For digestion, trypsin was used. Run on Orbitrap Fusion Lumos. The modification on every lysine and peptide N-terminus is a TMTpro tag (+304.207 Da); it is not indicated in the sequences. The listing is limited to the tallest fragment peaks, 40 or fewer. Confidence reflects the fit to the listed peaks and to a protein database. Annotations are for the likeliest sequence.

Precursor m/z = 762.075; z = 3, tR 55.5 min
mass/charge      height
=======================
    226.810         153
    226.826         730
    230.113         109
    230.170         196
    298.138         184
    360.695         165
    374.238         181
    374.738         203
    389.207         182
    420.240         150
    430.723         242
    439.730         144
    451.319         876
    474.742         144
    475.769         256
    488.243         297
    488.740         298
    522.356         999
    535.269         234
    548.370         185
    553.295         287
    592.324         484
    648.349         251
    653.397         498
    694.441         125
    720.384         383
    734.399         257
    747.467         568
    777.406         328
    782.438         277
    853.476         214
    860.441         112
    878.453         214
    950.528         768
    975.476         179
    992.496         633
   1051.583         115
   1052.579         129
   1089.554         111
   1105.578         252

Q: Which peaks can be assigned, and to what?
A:
451.319: y1
522.356: y2
653.397: y3
782.438: y4
853.476: y5
950.528: y6
475.769: y6++
1051.583: y7
592.324: b3
720.384: b4
777.406: b5
878.453: b6
992.496: b7
1105.578: b8
860.441: b6-H2O
975.476: b7-NH3
230.113: internal QT
298.138: internal PAQ(+0.98)
1052.579: y7 iso1

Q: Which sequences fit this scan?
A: TADQGTNIQTPAQ(+0.98)MAK
Estimated confidence: almost certain
Competing matches: none

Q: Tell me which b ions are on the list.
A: b3, b4, b5, b6, b7 and b8.

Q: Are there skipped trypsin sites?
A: It has none.